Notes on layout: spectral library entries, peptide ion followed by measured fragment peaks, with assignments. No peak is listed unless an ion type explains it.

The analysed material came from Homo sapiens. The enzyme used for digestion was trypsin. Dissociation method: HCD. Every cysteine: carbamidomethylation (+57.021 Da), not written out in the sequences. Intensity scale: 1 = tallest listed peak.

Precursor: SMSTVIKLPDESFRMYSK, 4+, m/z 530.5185
m/z 191.085; intensity 1.000; annotation a2
m/z 129.102; intensity 0.948; annotation y1-H2O
m/z 630.289; intensity 0.873; annotation y10++
m/z 686.831; intensity 0.441; annotation y11++
m/z 270.145; intensity 0.426; annotation int(STV-H2O)
m/z 1259.571; intensity 0.417; annotation y10
m/z 750.878; intensity 0.339; annotation y12++
m/z 219.079; intensity 0.287; annotation b2
m/z 634.332; intensity 0.274; annotation y16+++
m/z 242.186; intensity 0.241; annotation int(IK)
m/z 288.155; intensity 0.219; annotation int(STV)
m/z 189.087; intensity 0.207; annotation int(ST)
m/z 524.247; intensity 0.207; annotation y8++
m/z 807.420; intensity 0.188; annotation y13++
m/z 147.113; intensity 0.182; annotation y1
m/z 171.076; intensity 0.148; annotation int(ST-H2O)
m/z 173.128; intensity 0.146; annotation int(TV-CO)
m/z 130.086; intensity 0.135; annotation y1-NH3
m/z 104.053; intensity 0.133; annotation M immonium
m/z 161.092; intensity 0.129; annotation int(ST-CO)
m/z 234.145; intensity 0.122; annotation y2
m/z 185.165; intensity 0.120; annotation int(VI-CO)
m/z 120.081; intensity 0.099; annotation F immonium
m/z 918.449; intensity 0.097; annotation y7
m/z 1047.491; intensity 0.095; annotation y8
m/z 355.270; intensity 0.093; annotation int(IKL)
m/z 605.322; intensity 0.091; annotation y15+++
m/z 201.123; intensity 0.088; annotation int(TV)
m/z 459.728; intensity 0.082; annotation y7++
m/z 1372.655; intensity 0.078; annotation y11
m/z 621.286; intensity 0.076; annotation y10-H2O++
m/z 1162.516; intensity 0.075; annotation y9
m/z 401.238; intensity 0.073; annotation int(STVI)
m/z 454.339; intensity 0.070; annotation int(VIKL)
m/z 213.087; intensity 0.069; annotation int(PD)
m/z 571.640; intensity 0.065; annotation y14+++
m/z 856.956; intensity 0.065; annotation y14++
m/z 420.528; intensity 0.062; annotation y10+++
m/z 581.764; intensity 0.062; annotation y9++
m/z 136.076; intensity 0.058; annotation Y immonium
m/z 677.829; intensity 0.055; annotation y11-H2O++
m/z 216.134; intensity 0.047; annotation y2-H2O
m/z 831.412; intensity 0.044; annotation y6
m/z 515.240; intensity 0.041; annotation y8-H2O++
m/z 213.159; intensity 0.038; annotation int(VI)
Confidence: confident, 99%

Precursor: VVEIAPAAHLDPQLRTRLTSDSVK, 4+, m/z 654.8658
m/z 171.149; intensity 1.000; annotation a2
m/z 702.386; intensity 0.909; annotation y19+++
m/z 750.926; intensity 0.813; annotation y13++
m/z 199.144; intensity 0.488; annotation b2
m/z 726.064; intensity 0.453; annotation y20+++
m/z 1053.076; intensity 0.274; annotation y19++
m/z 806.773; intensity 0.269; annotation y22+++
m/z 328.186; intensity 0.203; annotation b3
m/z 605.303; intensity 0.203; annotation int(PAAHLD)
m/z 933.512; intensity 0.160; annotation y16++
m/z 500.954; intensity 0.158; annotation y13+++
m/z 243.134; intensity 0.128; annotation int(EI)
m/z 763.758; intensity 0.123; annotation y21+++
m/z 147.113; intensity 0.121; annotation y1
m/z 229.118; intensity 0.120; annotation int(VE)
m/z 1088.593; intensity 0.113; annotation y20++
m/z 969.029; intensity 0.091; annotation y17++
m/z 864.981; intensity 0.090; annotation y15++
m/z 333.213; intensity 0.084; annotation y3
m/z 1005.048; intensity 0.083; annotation y18++ 13C
m/z 129.102; intensity 0.080; annotation y1-H2O
m/z 646.357; intensity 0.074; annotation y17+++
m/z 742.416; intensity 0.073; annotation y13-NH3++
m/z 130.086; intensity 0.070; annotation y1-NH3
m/z 169.097; intensity 0.069; annotation int(AP)
m/z 342.201; intensity 0.062; annotation int(VEI)
m/z 1004.553; intensity 0.053; annotation y18++
m/z 201.123; intensity 0.051; annotation int(VE-CO)
m/z 622.679; intensity 0.051; annotation y16+++
m/z 240.133; intensity 0.050; annotation int(APA)
m/z 741.921; intensity 0.049; annotation y13-H2O++
m/z 296.161; intensity 0.049; annotation int(EIA-H2O)
m/z 670.036; intensity 0.048; annotation y18+++
m/z 187.108; intensity 0.044; annotation int(SV)
m/z 1044.064; intensity 0.043; annotation y19-H2O++
m/z 314.171; intensity 0.043; annotation int(EIA)
m/z 141.102; intensity 0.041; annotation int(AP-CO)
m/z 839.794; intensity 0.037; annotation y23+++
Confidence: confident, 99%

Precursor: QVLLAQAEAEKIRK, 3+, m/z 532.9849
m/z 572.326; intensity 1.000; annotation y10++
m/z 526.981; intensity 0.763; annotation prec-H2O+++
m/z 628.868; intensity 0.567; annotation y11++
m/z 685.411; intensity 0.521; annotation y12++
m/z 129.102; intensity 0.446; annotation y1-H2O
m/z 200.139; intensity 0.334; annotation a2
m/z 944.548; intensity 0.277; annotation y8
m/z 303.213; intensity 0.230; annotation y2
m/z 536.808; intensity 0.227; annotation y9++
m/z 744.471; intensity 0.220; annotation y6
m/z 528.299; intensity 0.206; annotation y9-NH3++
m/z 199.180; intensity 0.178; annotation int(LL-CO)
m/z 472.779; intensity 0.173; annotation y8++
m/z 873.515; intensity 0.173; annotation y7
m/z 102.055; intensity 0.166; annotation E immonium
m/z 210.123; intensity 0.152; annotation b2-H2O
m/z 673.434; intensity 0.144; annotation y5
m/z 324.190; intensity 0.142; annotation b3-NH3
m/z 200.102; intensity 0.136; annotation int(AQ)
m/z 228.133; intensity 0.127; annotation b2
m/z 101.071; intensity 0.116; annotation a1
m/z 227.173; intensity 0.104; annotation int(LL)
m/z 544.391; intensity 0.103; annotation y4
m/z 372.738; intensity 0.097; annotation y6++
m/z 147.112; intensity 0.080; annotation y1
m/z 1143.643; intensity 0.077; annotation y10
m/z 416.297; intensity 0.074; annotation y3
m/z 437.264; intensity 0.074; annotation y7++
m/z 527.803; intensity 0.073; annotation y9-H2O++
m/z 635.383; intensity 0.072; annotation b6-H2O
Confidence: confident, 99%